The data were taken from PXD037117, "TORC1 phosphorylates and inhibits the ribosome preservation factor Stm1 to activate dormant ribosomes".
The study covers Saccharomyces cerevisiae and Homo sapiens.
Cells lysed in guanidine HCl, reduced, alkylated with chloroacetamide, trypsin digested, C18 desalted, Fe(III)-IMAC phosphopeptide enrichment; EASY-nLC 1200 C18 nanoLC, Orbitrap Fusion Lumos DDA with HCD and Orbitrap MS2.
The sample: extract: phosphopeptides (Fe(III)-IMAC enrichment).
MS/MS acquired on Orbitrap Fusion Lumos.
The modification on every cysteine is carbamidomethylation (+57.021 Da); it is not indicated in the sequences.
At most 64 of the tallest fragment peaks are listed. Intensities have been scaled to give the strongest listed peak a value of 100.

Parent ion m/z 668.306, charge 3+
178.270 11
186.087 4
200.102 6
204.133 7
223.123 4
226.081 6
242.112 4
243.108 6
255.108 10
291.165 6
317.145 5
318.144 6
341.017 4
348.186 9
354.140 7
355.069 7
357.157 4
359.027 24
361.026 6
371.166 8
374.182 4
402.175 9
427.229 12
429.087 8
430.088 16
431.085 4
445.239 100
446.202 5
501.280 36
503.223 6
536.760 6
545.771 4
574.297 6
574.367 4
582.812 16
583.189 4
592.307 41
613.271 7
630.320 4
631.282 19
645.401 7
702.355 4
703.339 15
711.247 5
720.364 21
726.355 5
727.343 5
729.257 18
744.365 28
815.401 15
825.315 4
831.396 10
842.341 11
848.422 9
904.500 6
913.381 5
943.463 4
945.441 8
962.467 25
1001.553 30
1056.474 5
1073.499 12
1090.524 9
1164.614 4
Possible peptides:
1) ANS[Phospho]FTQLAQNQQFPGSGK (high)
PTMs: phosphorylation on S3
Calculated monoisotopic mass: 2001.8946 Da
Matched intensity: 66%
Bond coverage: 12 of 17
Order taken from the database: A1-N2, S3-Q6, G17-K18
Identified fragments: 445.239 is y5, 592.307 is y6, 744.365 is b7-H3PO4, 962.467 is y9, 720.364 is y7, 631.282 is b6-H3PO4, 729.257 is b6, 815.401 is b8-H3PO4, 703.339 is y7-NH3, 427.229 is y5-H2O, 1073.499 is y10-NH3, 842.341 is b7, 255.108 is b3-H3PO4, 831.396 is y8-NH3, 402.175 is b4-H3PO4, 348.186 is y4, 848.422 is y8, 1090.524 is y10, 371.166 is int. QNQ, 945.441 is y9-NH3, 204.133 is y2, 503.223 is b5-H3PO4, 243.108 is int. QN, 200.102 is int. AQ, 536.760 is y10-H2O 2+, 291.165 is y3, 574.297 is y6-H2O, 711.247 is b6-H2O, 913.381 is b8, 702.355 is y7-H2O, 943.463 is b9-H3PO4, 242.112 is int. PGS, 223.123 is y5 2+, 186.087 is b2, 583.189 is b5-H2O, 825.315 is b7-NH3, 545.771 is y10 2+